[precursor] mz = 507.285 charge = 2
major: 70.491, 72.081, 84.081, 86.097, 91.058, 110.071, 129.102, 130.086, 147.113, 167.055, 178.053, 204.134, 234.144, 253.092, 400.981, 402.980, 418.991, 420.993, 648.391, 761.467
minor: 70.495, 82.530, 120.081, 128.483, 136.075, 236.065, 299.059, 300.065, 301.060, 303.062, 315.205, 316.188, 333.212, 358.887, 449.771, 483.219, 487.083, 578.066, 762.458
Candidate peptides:
* DHITTIVSK (prob. 99%)
Modified residues: none
Elemental formula: C44H76N12O15
Share of listed intensity explained: 46%
Cleavages seen: 6 of 8
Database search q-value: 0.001
From protein: Beta-xylanase (SAMN05444388_12214, A0A1M5W1K5)
Protein positions: 132-140
Species: Flavobacterium johnsoniae
Measured neutral mass: 1012.555 Da
Order taken from the database: T4-I6
Labelled peaks: b2 = 253.092 | imm(K-17) = 84.081 | y2 = 234.144 | imm(L/I) = 86.097 | imm(V) = 72.081 | y6 = 648.391 | y1 = 147.113 | imm(H) = 110.071 | y7 = 761.467 | y1-18 = 129.102 | y1-17 = 130.086 | y8^2 = 449.771 | y3-17 = 316.188 | y3 = 333.212 | y3-18 = 315.205

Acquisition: In terms of species, the sample is from Flavobacterium johnsoniae. The digesting enzyme was trypsin. The mass spectrometer was Q Exactive Plus. These are deconvoluted peaks, so an ion of higher charge, the precursor included, can appear at its 1+ m/z.